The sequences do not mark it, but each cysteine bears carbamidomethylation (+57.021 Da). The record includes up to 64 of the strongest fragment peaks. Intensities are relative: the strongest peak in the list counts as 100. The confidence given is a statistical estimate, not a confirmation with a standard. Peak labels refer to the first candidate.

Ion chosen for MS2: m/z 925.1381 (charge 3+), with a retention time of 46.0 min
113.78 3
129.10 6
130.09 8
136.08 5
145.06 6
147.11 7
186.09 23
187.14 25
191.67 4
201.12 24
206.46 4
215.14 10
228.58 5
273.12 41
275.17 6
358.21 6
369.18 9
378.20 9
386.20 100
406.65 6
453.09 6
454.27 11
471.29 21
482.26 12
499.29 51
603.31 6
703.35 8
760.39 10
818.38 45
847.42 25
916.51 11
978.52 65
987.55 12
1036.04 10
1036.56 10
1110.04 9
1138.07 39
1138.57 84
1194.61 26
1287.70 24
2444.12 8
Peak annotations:
129.10  y1-H2O
130.09  y1-NH3
145.06  int SG
147.11  y1
186.09  int GQ
201.12  b2
273.12  int SGQ
369.18  b4-NH3
386.20  b4
471.29  a5
482.26  b5-NH3
499.29  b5
703.35  b7
818.38  b8
916.51  y8
978.52  y20²⁺
987.55  y9
1036.04  y21²⁺
1138.07  y23²⁺
1138.57  y23²⁺ isotope
1194.61  y24²⁺
1287.70  y13
Suggested sequence: ISGQIGM[Oxidation]DPSSGQLVSGGVAEEAKQALK (0.90)
Mass error: -1.4 ppm | Matched intensity: 79% | Bonds covered: 9 of 27 | From protein: 2-iminobutanoate/2-iminopropanoate deaminase (RIDA, P52758) | Protein positions: 33-60 | Organism: Homo sapiens | Precursor neutral mass: 2772.392 Da

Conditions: The sample was prepared from Homo sapiens. The fragmentation method was HCD.